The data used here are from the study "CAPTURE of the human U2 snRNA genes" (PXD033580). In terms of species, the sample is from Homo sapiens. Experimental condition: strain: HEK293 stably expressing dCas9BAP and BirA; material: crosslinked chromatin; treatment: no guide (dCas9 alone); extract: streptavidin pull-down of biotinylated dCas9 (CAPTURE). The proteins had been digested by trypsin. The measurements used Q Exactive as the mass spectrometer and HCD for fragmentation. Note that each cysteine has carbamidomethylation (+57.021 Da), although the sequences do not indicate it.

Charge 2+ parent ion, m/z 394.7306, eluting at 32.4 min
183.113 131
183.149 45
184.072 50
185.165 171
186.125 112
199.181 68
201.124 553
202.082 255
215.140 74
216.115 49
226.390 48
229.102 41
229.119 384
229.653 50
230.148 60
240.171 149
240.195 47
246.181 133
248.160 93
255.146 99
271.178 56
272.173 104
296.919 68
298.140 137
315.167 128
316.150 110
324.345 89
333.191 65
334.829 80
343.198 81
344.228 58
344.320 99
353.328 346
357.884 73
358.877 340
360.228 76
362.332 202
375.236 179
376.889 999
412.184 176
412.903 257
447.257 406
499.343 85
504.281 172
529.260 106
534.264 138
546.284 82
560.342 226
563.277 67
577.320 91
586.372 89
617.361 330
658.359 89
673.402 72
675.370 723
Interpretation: IDISNVK (prob. 50%); else LDISNVK (prob. 50%)
These differ only by I and L, which have the same mass.
What each peak is (first sequence):
mz,ion
201.124,a2+
229.119,b2+
246.181,y2+
298.140,internal-DIS-H2O
315.167,internal-ISN
316.150,internal-DIS
343.198,y3-NH3+
360.228,y3+
447.257,y4+
560.342,y5+
675.370,y6+